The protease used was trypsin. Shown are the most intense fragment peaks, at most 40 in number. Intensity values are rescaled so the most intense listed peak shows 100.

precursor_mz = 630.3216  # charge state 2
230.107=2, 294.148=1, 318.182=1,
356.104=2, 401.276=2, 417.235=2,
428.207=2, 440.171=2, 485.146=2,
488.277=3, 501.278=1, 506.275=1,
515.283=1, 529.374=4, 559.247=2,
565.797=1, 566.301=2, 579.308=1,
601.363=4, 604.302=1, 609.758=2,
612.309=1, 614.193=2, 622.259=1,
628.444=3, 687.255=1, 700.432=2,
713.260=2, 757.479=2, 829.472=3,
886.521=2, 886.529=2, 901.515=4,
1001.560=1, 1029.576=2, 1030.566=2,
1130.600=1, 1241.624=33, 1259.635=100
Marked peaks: y3 at 401.28, y4 at 529.37, y5 at 628.44, y6 at 757.48, y7 at 886.53, y8 at 1001.56, y8^2+ at 501.28, y9 at 1130.60, y9^2+ at 565.80, b3-H2O at 356.10, b4-H2O at 485.15, b5-H2O at 614.19, b6-H2O at 713.26, precursor at 1259.64
Likeliest peptide: EEDEEVKIIR
Est. probability: 0.90
Alternatives: none
Elemental formula: C53H90N14O21
Calculated monoisotopic mass: 1258.6405 Da
Mass error: -9.4 ppm
Explained intensity: 61%
Bond coverage: 7 of 9
Precursor neutral mass: 1258.629 Da
Cleavage: one end was not made by the enzyme